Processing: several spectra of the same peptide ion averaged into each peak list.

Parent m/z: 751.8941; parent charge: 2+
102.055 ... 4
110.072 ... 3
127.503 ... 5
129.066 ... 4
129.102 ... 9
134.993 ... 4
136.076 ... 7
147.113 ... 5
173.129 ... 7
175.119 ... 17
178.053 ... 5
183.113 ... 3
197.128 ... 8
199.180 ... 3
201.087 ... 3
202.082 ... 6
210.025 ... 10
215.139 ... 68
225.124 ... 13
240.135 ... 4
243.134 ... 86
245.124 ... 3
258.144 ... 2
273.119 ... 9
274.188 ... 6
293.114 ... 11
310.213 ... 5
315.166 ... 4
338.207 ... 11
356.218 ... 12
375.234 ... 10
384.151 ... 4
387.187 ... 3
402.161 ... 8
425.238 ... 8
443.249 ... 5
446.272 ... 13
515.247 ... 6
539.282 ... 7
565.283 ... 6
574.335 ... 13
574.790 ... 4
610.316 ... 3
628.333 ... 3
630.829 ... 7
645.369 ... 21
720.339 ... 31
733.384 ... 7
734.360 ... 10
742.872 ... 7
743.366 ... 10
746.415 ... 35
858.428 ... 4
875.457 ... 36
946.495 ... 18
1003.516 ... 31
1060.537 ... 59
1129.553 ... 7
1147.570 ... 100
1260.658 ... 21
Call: EIISGGAETAQATVR
Confidence: almost certain
Monoisotopic mass: 1501.7736 Da; Matched intensity: 79%; Stretches of unproven order: E1-I2
Fragment assignments:
mz,ion
175.119,y1+
274.188,y2+
375.234,y3+
446.272,y4+
574.335,y5+
645.369,y6+
746.415,y7+
875.457,y8+
946.495,y9+
1003.516,y10+
1060.537,y11+
1147.570,y12+
1260.658,y13+
630.829,y13++
243.134,b2+
356.218,b3+
443.249,b4+
628.333,b7+
858.428,b9+
1129.553,y12-H2O+
565.283,y12-H2O++
225.124,b2-H2O+
338.207,b3-H2O+
425.238,b4-H2O+
539.282,b6-H2O+
610.316,b7-H2O+
102.055,a1+
215.139,a2+
129.066,int. GA
201.087,int. AE
202.082,int. SGG
240.135,int. ISG-H2O
258.144,int. ISG
273.119,int. SGGA
315.166,int. ISGG

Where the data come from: The sample was taken from Escherichia coli. Fragmentation type: HCD.